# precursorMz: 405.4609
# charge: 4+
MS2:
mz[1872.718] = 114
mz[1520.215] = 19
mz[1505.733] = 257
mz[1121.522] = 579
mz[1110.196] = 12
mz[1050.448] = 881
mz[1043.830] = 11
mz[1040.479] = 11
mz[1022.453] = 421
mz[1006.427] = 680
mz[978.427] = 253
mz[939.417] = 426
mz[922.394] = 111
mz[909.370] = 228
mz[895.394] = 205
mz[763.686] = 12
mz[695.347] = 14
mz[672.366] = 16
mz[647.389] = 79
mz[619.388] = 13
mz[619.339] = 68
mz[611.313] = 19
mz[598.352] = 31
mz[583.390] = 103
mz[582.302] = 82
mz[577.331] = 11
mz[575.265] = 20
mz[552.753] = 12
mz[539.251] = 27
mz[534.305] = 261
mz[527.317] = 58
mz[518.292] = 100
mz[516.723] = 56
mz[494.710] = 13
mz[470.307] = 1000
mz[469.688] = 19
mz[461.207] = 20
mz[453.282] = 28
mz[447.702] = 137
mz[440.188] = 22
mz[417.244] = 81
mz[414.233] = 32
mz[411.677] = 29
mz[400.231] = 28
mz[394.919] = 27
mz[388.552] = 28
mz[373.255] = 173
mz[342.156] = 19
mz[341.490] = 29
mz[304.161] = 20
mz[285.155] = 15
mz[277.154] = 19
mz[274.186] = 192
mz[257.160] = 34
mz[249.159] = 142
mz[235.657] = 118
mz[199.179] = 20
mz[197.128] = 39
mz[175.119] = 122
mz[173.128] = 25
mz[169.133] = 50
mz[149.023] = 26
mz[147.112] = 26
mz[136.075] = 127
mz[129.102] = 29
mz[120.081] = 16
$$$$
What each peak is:
y1	175.12
y4^2	235.66
a3	257.16
y2	274.19
b3	285.16
y3	373.26
y4-NH3	453.28
y4	470.31
b9	922.39
a10	1022.45
b10	1050.45
y14	1505.73
Hits: {"LGNVVEGNTQVPVVR plus a calcium ion in place of two protons (+37.947 Da), site not determined": "very likely"}
Measured neutral mass: 1617.814 Da

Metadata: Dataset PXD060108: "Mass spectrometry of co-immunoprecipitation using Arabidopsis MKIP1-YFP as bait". The sample material stems from Arabidopsis thaliana. Sample conditions: strain: Col-0; extract: anti-YFP co-immunoprecipitate. The digesting enzyme was trypsin. Data acquired on Q Exactive. Charge deconvolution was applied to those fragments whose charge was readable.